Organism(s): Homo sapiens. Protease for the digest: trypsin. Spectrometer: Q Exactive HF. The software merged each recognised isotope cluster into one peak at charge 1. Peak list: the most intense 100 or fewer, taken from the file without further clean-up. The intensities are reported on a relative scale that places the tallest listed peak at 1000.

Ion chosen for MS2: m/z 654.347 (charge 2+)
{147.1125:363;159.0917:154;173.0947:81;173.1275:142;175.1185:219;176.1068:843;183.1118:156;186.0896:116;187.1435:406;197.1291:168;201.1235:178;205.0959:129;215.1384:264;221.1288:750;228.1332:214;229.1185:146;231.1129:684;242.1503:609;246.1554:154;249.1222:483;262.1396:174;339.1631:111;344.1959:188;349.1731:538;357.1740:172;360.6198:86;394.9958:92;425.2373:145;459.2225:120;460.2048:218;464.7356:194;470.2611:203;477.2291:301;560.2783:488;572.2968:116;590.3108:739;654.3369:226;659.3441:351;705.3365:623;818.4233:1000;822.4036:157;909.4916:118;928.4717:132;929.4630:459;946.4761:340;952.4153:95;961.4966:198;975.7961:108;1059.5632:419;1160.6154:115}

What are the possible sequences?
* FTLQLDIQSDK [99%]

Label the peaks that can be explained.
147.1125 (y1) | 262.1396 (y2) | 349.1731 (y3) | 477.2291 (y4) | 590.3108 (y5) | 705.3365 (y6) | 818.4233 (y7) | 946.4761 (y8) | 1059.5632 (y9) | 1160.6154 (y10) | 249.1222 (b2) | 459.2225 (y4-H2O) | 460.2048 (y4-NH3) | 572.2968 (y5-H2O) | 928.4717 (y8-H2O) | 929.4630 (y8-NH3) | 464.7356 (y8-H2O^2) | 231.1129 (b2-H2O) | 344.1959 (b3-H2O) | 221.1288 (a2) | 187.1435 (int TL-CO) | 197.1291 (int TL-H2O) | 201.1235 (int LD-CO) | 215.1384 (int TL) | 229.1185 (int LD) | 242.1503 (int LQ) | 357.1740 (int QLD) | 470.2611 (int LQLD)

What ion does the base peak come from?
m/z 818.4233 is due to y7, that is, the last 7 residues (LDIQSDK), charge 1+.

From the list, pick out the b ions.
b2.

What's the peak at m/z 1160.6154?
The peak at m/z 1160.6154 belongs to y10, i.e. the last 10 residues (TLQLDIQSDK), charge 1+.